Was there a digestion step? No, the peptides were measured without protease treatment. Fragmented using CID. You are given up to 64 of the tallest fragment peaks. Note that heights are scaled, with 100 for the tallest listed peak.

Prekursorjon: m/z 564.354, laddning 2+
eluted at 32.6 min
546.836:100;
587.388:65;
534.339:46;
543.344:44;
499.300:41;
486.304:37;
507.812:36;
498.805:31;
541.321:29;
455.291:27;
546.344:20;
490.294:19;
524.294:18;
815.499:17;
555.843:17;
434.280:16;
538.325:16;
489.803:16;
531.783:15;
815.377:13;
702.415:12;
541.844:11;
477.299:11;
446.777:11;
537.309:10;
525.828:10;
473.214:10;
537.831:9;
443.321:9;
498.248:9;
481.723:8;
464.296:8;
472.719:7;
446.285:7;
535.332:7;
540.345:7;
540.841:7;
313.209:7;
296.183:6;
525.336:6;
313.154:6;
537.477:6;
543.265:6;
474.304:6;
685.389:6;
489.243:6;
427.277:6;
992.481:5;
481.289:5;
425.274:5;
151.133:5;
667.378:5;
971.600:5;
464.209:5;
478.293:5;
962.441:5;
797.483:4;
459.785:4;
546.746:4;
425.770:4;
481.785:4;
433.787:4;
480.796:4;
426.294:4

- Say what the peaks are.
    296.183 b(2)-NH3+
  313.209 b(2)+
  426.294 b(3)+
  446.285 b(7)-H2O++
  446.777 b(7)-NH3++
  455.291 b(7)++
  474.304 y(4)+
  477.299 y(8)-H2O++
  486.304 y(8)++
  489.803 b(8)-H2O++
  490.294 b(8)-NH3++
  498.805 b(8)++
  524.294 b(4)-NH3+
  541.321 b(4)+
  555.843 precursor-NH3++
  587.388 y(5)+
  685.389 y(6)-NH3+
  702.415 y(6)+
  797.483 y(7)-H2O+
  815.499 y(7)+
  971.600 y(8)+

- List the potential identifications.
  RRLDIVRSL, 0.99

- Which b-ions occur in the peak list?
  b2, b3, b4, b7 and b8.

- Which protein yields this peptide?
  von Hippel-Lindau disease tumor suppressor (VHL, P40337), residues 176 to 184.

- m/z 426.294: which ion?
  Assignment for m/z 426.294: b(3)+, i.e. the first 3 residues (RRL), charge 1+.